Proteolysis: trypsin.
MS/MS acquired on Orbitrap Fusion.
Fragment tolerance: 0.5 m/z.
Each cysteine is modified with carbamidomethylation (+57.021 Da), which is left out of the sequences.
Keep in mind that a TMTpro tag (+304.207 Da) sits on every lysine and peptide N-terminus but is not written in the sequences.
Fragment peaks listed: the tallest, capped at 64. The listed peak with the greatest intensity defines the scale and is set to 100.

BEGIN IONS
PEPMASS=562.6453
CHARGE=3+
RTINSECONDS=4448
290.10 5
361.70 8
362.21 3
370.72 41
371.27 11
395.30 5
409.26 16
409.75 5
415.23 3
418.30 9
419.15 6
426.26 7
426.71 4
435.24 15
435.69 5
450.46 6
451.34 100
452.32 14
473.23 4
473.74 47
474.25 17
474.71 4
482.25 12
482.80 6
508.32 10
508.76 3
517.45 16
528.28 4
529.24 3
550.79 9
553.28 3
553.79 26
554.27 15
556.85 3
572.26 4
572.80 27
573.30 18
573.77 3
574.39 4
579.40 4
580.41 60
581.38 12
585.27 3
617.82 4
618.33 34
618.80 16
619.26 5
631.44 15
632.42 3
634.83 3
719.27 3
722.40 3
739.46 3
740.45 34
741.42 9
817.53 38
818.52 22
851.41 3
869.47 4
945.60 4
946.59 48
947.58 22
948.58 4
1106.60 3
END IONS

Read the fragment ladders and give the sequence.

The precursor appears at m/z 562.6453 with charge 3+; its neutral mass is 1684.914 Da.

y ladder as read from the C-terminus, with water plus a proton (19.018) as the base:
y1 451.34: +432.32 = K(+304.21)
y2 580.41: +129.07 = E
y3 740.45: +160.04 = C(+57.02)
y4 869.47: +129.02 = E
Remaining mass between the last y ion and MH+: 816.45 = residues left unassigned

b series | from N-terminus | start H+ (1.007):
b1 418.30: +417.29 = L/I with the terminal +304.21
b2 517.45: +99.15 = V
b? 631.44: +113.99 = a mass that would fit N, or G + G
b? 817.53: +186.09 = W
b? 946.59: +129.06 = E
b? 1106.60: +160.01 = C(+57.02)
From the end of the b ladder to the whole peptide (MH+, less water): 561.31 = possibly E + K(+304.21) (order not shown)

Combined: LV[113.99 Da]WECEK. These steps give only the mass of each gap. Leu and Ile weigh the same, so both are written L.

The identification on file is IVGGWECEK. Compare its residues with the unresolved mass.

113.99 = GG (calculated 114.043)
Total: 1684.910 Da calculated, 1684.914 Da from the precursor.

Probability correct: 0.99
Annotation:
mz,ion
370.72,y3^2
409.26,b5^2
418.30,b1
435.24,y4^2
451.34,y1
452.32,y1 isotope
473.74,b6^2
517.45,b2
528.28,y5^2
553.79,b7^2
580.41,y2
581.38,y2 isotope
585.27,y7^2
618.33,b8^2
631.44,b4
632.42,b4 isotope
634.83,y8^2
722.40,y3-H2O
740.45,y3
741.42,y3 isotope
817.53,b5
818.52,b5 isotope
869.47,y4
946.59,b6
947.58,b6 isotope
1106.60,b7